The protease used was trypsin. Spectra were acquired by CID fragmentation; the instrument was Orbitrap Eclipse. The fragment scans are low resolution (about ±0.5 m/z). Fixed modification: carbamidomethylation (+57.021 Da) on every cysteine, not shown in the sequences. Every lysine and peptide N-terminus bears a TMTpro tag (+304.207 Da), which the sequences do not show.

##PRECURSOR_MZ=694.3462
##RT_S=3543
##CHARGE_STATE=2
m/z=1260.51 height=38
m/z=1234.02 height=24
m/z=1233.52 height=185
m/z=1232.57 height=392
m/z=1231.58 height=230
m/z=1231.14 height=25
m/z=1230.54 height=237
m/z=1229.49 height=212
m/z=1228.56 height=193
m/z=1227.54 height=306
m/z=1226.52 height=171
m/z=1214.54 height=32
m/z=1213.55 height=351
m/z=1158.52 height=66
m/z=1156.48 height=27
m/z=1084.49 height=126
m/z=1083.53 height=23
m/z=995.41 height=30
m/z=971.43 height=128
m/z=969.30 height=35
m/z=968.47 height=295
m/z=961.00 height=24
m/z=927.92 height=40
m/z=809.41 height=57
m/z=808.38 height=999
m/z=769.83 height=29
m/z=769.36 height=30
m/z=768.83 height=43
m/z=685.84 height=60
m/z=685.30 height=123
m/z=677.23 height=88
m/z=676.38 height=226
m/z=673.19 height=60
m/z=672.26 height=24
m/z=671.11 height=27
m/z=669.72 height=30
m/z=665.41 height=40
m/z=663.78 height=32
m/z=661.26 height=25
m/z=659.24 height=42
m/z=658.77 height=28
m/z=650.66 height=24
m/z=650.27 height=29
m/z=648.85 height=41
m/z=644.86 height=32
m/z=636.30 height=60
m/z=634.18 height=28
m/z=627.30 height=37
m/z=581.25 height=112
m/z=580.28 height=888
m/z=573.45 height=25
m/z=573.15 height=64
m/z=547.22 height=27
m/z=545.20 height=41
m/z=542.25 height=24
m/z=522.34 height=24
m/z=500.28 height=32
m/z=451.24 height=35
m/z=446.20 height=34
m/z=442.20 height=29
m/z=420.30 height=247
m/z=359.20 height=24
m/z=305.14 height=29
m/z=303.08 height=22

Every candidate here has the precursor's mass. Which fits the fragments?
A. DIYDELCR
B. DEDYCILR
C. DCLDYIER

C - DCLDYIER. Number of matched b and y ions: 3 for A, 3 for B and 7 for C.

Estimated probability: 99%
Peaks accounted for: 420.30 (b1), 580.28 (y4 or b2), 665.41 (a3), 685.30 (precursor-H2O(2+)), 808.38 (y6), 809.41 (y6 M+1), 968.47 (y7), 969.30 (y7 M+1), 971.43 (b5), 1084.49 (b6), 1213.55 (b7), 1214.54 (b7 M+1)